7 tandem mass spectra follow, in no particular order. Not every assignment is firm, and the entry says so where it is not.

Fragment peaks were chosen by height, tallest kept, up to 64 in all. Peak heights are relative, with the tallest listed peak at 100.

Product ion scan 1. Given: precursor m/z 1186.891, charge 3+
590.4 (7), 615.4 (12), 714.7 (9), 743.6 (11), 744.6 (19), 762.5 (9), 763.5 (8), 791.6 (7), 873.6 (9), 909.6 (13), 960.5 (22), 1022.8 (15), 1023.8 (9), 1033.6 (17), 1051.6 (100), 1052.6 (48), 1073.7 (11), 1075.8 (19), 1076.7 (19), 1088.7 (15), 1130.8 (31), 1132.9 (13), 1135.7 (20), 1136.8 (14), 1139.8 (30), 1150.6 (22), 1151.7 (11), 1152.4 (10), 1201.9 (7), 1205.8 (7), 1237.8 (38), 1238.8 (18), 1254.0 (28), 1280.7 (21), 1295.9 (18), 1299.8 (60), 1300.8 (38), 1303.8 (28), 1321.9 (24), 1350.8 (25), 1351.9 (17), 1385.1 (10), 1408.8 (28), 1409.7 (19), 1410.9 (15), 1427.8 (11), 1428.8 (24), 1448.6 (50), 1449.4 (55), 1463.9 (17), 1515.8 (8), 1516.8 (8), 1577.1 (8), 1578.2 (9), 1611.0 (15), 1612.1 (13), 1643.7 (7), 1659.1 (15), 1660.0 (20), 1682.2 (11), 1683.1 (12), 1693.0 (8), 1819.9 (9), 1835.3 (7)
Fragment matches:
ion	m/z
y11	1299.8
y25^2+	1448.6
y11 iso1	1300.8
b11	1408.8
y12	1428.8
y8	960.5
y6 or b12-H2O^2+	744.6
b11 iso1	1409.7
y19^2+	1075.8
b10	1295.9
y28^2+	1659.1
y5	615.4
y9	1073.7
y7	873.6
y13 iso1	1516.8
y13	1515.8
b6	791.6
Match: KLKYEEPEYDIPAFGFDSEPELSEEPVEDR at M+1
Chance of being right: 99%
Alternative assignments: none close

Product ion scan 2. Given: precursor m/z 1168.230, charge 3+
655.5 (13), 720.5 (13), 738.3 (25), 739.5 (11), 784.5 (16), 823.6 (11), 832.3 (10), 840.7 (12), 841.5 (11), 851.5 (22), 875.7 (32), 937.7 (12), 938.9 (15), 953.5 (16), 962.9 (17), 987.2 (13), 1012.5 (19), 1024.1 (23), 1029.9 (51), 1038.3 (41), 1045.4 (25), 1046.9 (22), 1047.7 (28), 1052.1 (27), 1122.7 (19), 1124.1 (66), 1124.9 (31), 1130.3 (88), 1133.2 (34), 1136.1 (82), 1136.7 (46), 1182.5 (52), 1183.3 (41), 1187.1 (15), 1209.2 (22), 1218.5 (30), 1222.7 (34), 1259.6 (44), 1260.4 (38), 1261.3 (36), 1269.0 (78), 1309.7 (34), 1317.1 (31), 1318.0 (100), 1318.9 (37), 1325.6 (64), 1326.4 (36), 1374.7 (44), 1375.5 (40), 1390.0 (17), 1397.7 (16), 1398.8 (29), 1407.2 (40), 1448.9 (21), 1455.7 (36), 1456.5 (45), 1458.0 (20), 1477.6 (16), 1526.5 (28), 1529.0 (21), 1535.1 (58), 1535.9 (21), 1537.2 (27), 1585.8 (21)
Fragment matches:
ion	m/z
y24^2+	1318.0
y28^2+	1535.1
y25^2+	1374.7
y26^2+	1455.7
y12	1309.7
y11	1222.7
b7-H2O	738.3
y18^2+	1045.4
b8-H2O	851.5
y29^2+	1585.8
b27-H2O^2+	1448.9
b27^2+	1458.0
y20-H2O^2+ or b11-H2O	1122.7
y9	1012.5
y12^2+	655.5
y15^2+	840.7
b7-H2O iso1	739.5
Match: GEFTGTYITAVTATS[+79.9663]NEIKESPLHGTQNTINK
Chance of being right: 55%
Alternative assignments: GEFTGTYITAVTATSNEIKES[+79.9663]PLHGTQNTINK (25%); something unlisted (20%)
Same sequence; the site is what is uncertain.

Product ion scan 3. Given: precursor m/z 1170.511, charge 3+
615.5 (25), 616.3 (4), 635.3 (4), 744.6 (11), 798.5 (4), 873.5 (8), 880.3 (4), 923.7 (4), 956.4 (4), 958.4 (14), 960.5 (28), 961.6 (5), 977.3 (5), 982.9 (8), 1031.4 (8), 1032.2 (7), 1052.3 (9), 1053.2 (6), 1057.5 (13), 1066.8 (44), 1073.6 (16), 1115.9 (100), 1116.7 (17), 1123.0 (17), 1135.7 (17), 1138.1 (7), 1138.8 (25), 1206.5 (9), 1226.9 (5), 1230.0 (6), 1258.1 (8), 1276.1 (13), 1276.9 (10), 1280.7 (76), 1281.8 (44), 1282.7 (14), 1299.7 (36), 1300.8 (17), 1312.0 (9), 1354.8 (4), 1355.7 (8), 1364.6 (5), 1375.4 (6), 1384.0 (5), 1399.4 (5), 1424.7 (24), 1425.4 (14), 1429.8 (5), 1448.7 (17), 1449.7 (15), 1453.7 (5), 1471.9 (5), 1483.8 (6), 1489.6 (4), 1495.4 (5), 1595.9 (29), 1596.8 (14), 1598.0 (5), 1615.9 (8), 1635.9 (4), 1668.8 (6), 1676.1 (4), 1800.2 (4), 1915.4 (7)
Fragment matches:
ion	m/z
y19^2+	1115.9
b10	1280.7
y19-H3PO4^2+ or y18^2+	1066.8
b10 iso1	1281.8
y11	1299.7
b13	1595.9
y8	960.5
y5	615.5
y11 iso1	1300.8
y20-H3PO4^2+	1123.0
y9	1073.6
b13 iso1	1596.8
y6	744.6
y17^2+	1031.4
y7	873.5
b24-H3PO4^2+	1399.4
b21-H3PO4^2+	1226.9
y8 iso1	961.6
b23^2+	1384.0
b14-NH3	1635.9
y5 iso1	616.3
Match: LKYEEPEYDIPAFGFDS[+79.9663]EPELSEEPVEDR
Chance of being right: 85%
Alternative assignments: something unlisted (15%)

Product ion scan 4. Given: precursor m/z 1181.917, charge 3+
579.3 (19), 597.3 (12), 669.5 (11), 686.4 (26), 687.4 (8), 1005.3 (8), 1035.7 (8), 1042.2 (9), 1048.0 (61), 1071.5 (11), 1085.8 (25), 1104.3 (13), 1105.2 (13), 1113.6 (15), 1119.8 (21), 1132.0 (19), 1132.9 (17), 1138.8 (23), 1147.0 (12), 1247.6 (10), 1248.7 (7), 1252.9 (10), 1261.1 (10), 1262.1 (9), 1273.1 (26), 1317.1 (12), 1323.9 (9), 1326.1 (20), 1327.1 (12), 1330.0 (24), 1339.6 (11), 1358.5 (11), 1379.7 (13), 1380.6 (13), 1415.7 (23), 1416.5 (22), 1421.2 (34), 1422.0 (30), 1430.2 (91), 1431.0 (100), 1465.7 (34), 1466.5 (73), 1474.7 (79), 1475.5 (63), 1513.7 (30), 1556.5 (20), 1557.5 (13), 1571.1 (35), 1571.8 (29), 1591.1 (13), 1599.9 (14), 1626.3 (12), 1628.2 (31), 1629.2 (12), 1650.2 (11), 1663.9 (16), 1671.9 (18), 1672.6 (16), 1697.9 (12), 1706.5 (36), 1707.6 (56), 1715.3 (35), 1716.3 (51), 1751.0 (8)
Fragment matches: none made
Match: not identified

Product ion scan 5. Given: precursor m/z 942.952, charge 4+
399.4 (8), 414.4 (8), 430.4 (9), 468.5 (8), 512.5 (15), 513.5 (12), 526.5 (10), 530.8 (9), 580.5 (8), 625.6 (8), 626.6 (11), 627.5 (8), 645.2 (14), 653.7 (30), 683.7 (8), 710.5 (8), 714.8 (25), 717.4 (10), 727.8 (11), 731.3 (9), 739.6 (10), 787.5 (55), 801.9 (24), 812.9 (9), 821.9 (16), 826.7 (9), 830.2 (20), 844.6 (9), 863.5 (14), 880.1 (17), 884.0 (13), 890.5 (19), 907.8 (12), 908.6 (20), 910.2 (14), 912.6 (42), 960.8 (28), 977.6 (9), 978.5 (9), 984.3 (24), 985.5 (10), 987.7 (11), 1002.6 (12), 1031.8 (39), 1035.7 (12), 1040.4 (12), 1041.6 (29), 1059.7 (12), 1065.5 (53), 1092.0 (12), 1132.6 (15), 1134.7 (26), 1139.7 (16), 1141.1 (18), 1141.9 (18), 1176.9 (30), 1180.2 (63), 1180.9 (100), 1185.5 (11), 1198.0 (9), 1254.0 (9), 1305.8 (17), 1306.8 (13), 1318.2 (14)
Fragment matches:
ion	m/z
y29^3+	1065.5
b8	890.5
y20^2+	1092.0
y19^2+	1035.7
y22^2+ or b21-H2O^2+	1198.0
y4	414.4
Match: FGELEGWAPSHYLVLDEN[+0.9840]EQPDPSGKELDTVPAK
Chance of being right: 20%
Alternative assignments: FGELEGWAPSHYLVLDENEQ[+0.9840]PDPSGKELDTVPAK (10%); something unlisted (70%)
Same sequence; the site is what is uncertain.

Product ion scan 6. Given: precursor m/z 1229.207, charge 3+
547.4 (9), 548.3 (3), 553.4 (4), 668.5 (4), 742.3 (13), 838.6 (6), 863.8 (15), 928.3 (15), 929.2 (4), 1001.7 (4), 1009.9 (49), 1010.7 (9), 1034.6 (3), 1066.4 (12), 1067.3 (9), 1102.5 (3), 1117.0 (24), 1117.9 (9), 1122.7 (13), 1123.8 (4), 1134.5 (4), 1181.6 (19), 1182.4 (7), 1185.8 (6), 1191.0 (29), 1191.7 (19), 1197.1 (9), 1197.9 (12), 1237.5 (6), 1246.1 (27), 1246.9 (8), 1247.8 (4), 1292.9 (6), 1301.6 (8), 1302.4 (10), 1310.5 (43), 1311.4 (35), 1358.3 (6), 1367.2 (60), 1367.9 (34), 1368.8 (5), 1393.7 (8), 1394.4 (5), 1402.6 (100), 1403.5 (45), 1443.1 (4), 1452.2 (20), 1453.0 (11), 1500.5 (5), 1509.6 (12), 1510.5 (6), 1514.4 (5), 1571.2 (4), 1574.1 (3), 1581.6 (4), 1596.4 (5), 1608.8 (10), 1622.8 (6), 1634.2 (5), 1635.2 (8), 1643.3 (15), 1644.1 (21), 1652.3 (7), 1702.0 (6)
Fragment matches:
ion	m/z
y24^2+	1402.6
y17^2+	1009.9
y22^2+	1310.5
y21^2+	1246.1
y25^2+	1452.2
y15^2+	863.8
y16^2+	928.3
y13^2+	742.3
y10	1122.7
y18^2+	1066.4
y26^2+	1509.6
y5	547.4
y10 iso1	1123.8
y5 iso1	548.3
y27^2+	1574.1
b19^2+	1102.5
Match: VGES[+79.9663]SEDVALEEETIYENEGFRPYAEDTLSAR
Chance of being right: 50%
Alternative assignments: VGESS[+79.9663]EDVALEEETIYENEGFRPYAEDTLSAR (35%); something unlisted (15%)
Same sequence; the site is what is uncertain.

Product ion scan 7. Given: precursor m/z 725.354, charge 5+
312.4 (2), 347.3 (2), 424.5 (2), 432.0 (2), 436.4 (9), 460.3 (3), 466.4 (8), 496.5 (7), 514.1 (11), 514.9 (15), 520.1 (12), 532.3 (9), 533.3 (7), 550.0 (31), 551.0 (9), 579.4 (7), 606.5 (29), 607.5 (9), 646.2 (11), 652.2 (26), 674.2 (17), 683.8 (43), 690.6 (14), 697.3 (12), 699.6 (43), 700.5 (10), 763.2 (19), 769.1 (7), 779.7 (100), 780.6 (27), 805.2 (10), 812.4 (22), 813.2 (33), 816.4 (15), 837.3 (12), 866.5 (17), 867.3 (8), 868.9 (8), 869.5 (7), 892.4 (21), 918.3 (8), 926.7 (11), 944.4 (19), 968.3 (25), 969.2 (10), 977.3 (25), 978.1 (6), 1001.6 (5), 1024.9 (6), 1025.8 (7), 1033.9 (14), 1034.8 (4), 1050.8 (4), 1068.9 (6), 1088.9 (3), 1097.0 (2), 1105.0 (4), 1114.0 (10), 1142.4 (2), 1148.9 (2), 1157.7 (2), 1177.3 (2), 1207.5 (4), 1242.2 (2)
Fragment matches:
ion	m/z
y15^2+	779.7
y14^2+	699.6
y12^2+	550.0
y13^2+	606.5
b18^2+	977.3
b15^2+	812.4
y18^2+	944.4
b14^2+	763.2
b19^2+	1033.9
b17^2+	926.7
y6-H2O or y11^2+	514.1
b20^2+	1114.0
y6	532.3
y9^2+	436.4
b25^3+ or b17-NH3^2+	918.3
b16^2+	868.9
b4	460.3
Match: KTDDGQITEHAQSLVLDTLC[+57.0215]WLAGVHSN[+0.9840]GPGSSK
Chance of being right: 50%
Alternative assignments: something unlisted (50%)

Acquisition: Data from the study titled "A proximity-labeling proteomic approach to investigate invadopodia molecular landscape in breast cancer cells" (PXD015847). Derived from Homo sapiens. BioID proximity biotinylation was used to map the in-cell neighbours of the invadopodia protein Tks5 in MDA-MB-231 breast cancer cells seeded on gelatin. Biotinylated proteins captured from cells expressing full-length Tks5-BirA*, PX-domain-deleted Tks5-BirA* (short form, not localized to invadopodia) or BirA* alone were compared by label-free quantification, with biological duplicates each injected three times. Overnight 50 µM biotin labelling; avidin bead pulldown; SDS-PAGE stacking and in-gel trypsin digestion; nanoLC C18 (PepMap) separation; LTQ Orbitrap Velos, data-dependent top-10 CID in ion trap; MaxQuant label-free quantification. For digestion, trypsin was used. For these measurements the instrument was LTQ Orbitrap Velos. MS2 resolution: low (0.5 m/z tolerance).